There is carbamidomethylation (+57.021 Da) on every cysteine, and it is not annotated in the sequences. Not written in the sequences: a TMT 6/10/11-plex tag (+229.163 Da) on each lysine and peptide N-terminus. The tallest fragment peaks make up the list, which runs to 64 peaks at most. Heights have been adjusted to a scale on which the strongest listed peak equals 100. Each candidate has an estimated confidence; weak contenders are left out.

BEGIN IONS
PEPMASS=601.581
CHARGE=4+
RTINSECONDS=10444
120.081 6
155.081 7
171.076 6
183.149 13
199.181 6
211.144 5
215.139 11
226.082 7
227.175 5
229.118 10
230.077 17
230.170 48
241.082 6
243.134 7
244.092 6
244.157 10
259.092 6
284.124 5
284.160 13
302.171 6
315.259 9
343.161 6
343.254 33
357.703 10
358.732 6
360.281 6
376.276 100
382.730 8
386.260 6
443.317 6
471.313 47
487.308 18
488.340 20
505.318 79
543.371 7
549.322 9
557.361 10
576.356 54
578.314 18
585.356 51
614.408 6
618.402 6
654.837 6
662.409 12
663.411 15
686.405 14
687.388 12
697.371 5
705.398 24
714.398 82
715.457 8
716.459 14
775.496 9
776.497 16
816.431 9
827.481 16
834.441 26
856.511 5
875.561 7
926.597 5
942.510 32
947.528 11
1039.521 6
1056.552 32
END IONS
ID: LQNELDNVSTLLEEAEK
P(correct): 0.99
Mods: only the fixed ones
Formula: C98[13C]8H177N23[15N]2O37
Calculated mass: 2402.2946 Da
Share of listed intensity explained: 78%
Bond coverage: 13 of 16
Species: Homo sapiens
Neutral mass: 2402.295 Da
Order taken from the database: V8-L11
Matched peaks:
m/z 199.18: int. LL-CO
m/z 215.14: int. TL
m/z 226.08: int. NE-H2O
m/z 227.18: int. LL
m/z 229.12: int. LD
m/z 230.08: int. DN
m/z 230.17: intact tag
m/z 241.08: int. EE-H2O
m/z 243.13: int. EL
m/z 244.09: int. NE
m/z 244.16: y2-H2O++
m/z 259.09: int. EE
m/z 284.16: int. STL-H2O
m/z 302.17: int. STL
m/z 315.26: a1
m/z 343.16: int. LDN
m/z 343.25: b1
m/z 376.28: y1
m/z 443.32: a2
m/z 471.31: b2
m/z 487.31: y2-H2O
m/z 505.32: y2
m/z 557.36: a3
m/z 576.36: y3
m/z 585.36: b3
m/z 686.41: a4
m/z 687.39: y4-H2O
m/z 697.37: b4-NH3
m/z 705.40: y4
m/z 714.40: b4
m/z 816.43: y5-H2O
m/z 827.48: b5
m/z 834.44: y5
m/z 942.51: b6
m/z 947.53: y6
m/z 1039.52: b7-NH3
m/z 1056.55: b7

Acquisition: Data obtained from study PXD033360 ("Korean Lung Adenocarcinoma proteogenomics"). The sample material stems from Homo sapiens. Sample conditions: material: lung tissue; clinical group: never-smoker lung adenocarcinoma without EGFR or ALK alteration; extract: tryptic peptides, high-pH reversed-phase fraction, global proteome; fraction: 3. Digestion was done with trypsin. The mass spectrometer used was Q Exactive, with HCD as the fragmentation method.